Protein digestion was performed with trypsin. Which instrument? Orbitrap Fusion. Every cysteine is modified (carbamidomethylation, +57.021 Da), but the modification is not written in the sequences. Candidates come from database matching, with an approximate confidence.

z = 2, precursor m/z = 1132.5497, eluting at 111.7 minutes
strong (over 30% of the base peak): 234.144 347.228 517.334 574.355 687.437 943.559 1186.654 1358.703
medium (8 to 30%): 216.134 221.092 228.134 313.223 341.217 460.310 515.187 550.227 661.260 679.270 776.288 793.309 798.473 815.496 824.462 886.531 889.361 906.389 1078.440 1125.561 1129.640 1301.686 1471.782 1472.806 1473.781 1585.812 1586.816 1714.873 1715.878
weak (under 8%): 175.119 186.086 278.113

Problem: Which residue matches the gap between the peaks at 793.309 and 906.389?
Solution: Observed difference: 113.080. Matching residue: leucine or isoleucine (L/I). Residue mass: 113.084.

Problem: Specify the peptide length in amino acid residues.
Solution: The peptide has 23 residues.

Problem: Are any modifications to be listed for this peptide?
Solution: Modifications to report: none.

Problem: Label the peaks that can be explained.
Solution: 234.144 -> y2, 347.228 -> y3, 460.310 -> y4, 517.334 -> y5, 574.355 -> y6, 687.437 -> y7, 815.496 -> y8, 886.531 -> y9, 943.559 -> y10, 1129.640 -> y11, 1186.654 -> y12, 1301.686 -> y13, 1358.703 -> y14, 1471.782 -> y15, 1585.812 -> y16, 1714.873 -> y17, 221.092 -> b2, 278.113 -> b3, 550.227 -> b6, 679.270 -> b7, 793.309 -> b8, 906.389 -> b9, 1078.440 -> b11, 216.134 -> y2-H2O, 798.473 -> y8-NH3, 661.260 -> b7-H2O, 776.288 -> b8-NH3, 889.361 -> b9-NH3, 186.086 -> internal GQ, 228.134 -> internal NL, 341.217 -> internal LGGI, 1586.816 -> y16 13C, 1715.878 -> y17 13C

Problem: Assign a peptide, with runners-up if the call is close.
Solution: {"YGGSGQENLGDGWGAQLGGIISK": "near certain"}

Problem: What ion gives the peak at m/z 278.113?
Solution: The annotation at m/z 278.113 is b3, which stands for the first 3 residues (YGG), charge 1+.

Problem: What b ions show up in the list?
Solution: b2, b3, b6, b7, b8, b9 and b11.